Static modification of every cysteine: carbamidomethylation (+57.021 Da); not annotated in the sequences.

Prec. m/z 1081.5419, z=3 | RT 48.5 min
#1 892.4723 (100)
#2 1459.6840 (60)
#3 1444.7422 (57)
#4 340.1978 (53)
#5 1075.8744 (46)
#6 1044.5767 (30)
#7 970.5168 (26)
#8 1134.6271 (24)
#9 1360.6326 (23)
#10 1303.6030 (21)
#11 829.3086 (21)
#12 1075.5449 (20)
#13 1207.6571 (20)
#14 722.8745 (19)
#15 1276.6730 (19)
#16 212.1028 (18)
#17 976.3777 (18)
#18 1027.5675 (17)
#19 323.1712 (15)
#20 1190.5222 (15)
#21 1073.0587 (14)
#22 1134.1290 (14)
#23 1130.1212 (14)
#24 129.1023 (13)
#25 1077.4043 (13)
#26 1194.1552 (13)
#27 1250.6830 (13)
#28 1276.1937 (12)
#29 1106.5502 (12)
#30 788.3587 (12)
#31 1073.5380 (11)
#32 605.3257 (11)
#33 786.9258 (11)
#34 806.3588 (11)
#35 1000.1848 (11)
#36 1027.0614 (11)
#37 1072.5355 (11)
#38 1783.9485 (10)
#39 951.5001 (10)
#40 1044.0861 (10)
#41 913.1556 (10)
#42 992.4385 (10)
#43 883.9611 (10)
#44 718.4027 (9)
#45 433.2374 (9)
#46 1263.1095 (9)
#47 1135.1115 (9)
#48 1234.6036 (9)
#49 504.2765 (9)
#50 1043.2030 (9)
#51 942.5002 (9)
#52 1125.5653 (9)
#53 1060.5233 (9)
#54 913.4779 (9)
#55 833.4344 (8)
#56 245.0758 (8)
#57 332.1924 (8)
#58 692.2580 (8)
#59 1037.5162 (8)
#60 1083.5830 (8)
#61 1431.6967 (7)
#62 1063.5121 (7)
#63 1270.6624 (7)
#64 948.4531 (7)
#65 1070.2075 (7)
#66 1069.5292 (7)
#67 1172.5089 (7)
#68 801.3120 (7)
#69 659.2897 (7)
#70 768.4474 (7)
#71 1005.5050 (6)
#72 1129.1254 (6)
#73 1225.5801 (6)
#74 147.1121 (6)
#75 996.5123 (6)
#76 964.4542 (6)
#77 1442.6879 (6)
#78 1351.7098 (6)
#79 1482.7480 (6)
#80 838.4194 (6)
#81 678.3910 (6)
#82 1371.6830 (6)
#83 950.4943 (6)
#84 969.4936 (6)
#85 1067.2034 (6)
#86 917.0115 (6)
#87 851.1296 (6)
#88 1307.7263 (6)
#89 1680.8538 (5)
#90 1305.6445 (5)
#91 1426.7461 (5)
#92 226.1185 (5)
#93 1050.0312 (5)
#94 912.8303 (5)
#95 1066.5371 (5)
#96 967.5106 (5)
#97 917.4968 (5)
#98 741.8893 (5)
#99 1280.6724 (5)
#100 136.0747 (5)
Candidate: DEFDNAHFTLLGVPNKPLQCLDITATGQK (99%)
Modifications: only the fixed ones
Intensity explained: 65%
Precursor neutral mass: 3241.604 Da
Residues whose order the peaks leave open: F3-A6, P14-N15, C20-L21, G27-Q28
Explained peaks: 892.4723: y16²⁺, 1459.6840: b13, 1444.7422: y13, 340.1978: int. PNK, 1075.8744: prec-NH3³⁺, 970.5168: y18²⁺, 1134.6271: y21²⁺ 13C, 1360.6326: b12, 1303.6030: b11, 829.3086: b7, 1075.5449: prec-H2O³⁺, 1207.6571: y22²⁺, 722.8745: y13²⁺, 212.1028: int. PN, 976.3777: b8, 1027.5675: y19²⁺ 13C, 1190.5222: b10, 1134.1290: y21²⁺, 129.1023: y1-H2O, 1276.1937: y23²⁺, 1106.5502: y10, 605.3257: y6, 786.9258: y14²⁺, 1000.1848: y27³⁺, 1027.0614: y19²⁺, 1783.9485: y16, 883.9611: y16-NH3²⁺, 718.4027: y7, 433.2374: y4, 1263.1095: b22²⁺, 1234.6036: y11, 504.2765: y5, 1043.2030: y28³⁺, 1060.5233: b19-NH3²⁺, 833.4344: y8, 245.0758: b2, 332.1924: y3, 692.2580: b6, 1083.5830: y20²⁺, 1431.6967: a13, 948.4531: b17²⁺, 1172.5089: b10-H2O, 801.3120: a7, 147.1121: y1, 996.5123: b18-NH3²⁺, 678.3910: int. PNKPLQ, 1426.7461: y13-H2O

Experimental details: Sample conditions: run type: standard. The peptide ions were fragmented by HCD. The sample consists of synthetic peptides.